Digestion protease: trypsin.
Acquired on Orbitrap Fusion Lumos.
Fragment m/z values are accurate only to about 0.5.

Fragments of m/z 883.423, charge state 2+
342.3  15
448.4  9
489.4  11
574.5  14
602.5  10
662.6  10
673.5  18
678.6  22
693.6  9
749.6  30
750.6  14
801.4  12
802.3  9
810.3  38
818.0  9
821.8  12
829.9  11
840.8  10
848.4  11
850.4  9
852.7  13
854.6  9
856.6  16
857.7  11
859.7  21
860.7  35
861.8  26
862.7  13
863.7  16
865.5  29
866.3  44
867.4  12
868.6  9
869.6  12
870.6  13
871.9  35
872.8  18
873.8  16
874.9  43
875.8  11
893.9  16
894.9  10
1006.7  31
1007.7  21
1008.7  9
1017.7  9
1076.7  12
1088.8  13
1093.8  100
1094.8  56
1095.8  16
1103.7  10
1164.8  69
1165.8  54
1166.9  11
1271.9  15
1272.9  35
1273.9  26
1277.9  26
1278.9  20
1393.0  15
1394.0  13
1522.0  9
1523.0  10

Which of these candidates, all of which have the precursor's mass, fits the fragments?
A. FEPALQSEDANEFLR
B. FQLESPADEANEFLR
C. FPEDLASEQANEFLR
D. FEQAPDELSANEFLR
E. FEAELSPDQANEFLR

FPEDLASEQANEFLR, choice C.

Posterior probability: 0.99
Matched peaks: y5 = 678.6 | y6 = 749.6 | y8 = 1006.7 | y9 = 1093.8 | y10 = 1164.8 | y11 = 1277.9 | y12 = 1393.0 | y13 = 1522.0 | y14^2 = 810.3 | b4 = 489.4 | b5 = 602.5 | b6 = 673.5 | b9 = 1017.7 | b10 = 1088.8 | y7-H2O = 859.7 | y7-NH3 = 860.7 | y9-NH3 = 1076.7 | a5 = 574.5 | precursor-H2O^2 = 874.9 | y6+i = 750.6 | y8+i = 1007.7 | y9+i = 1094.8 | y10+i = 1165.8 | y11+i = 1278.9 | y12+i = 1394.0 | y13+i = 1523.0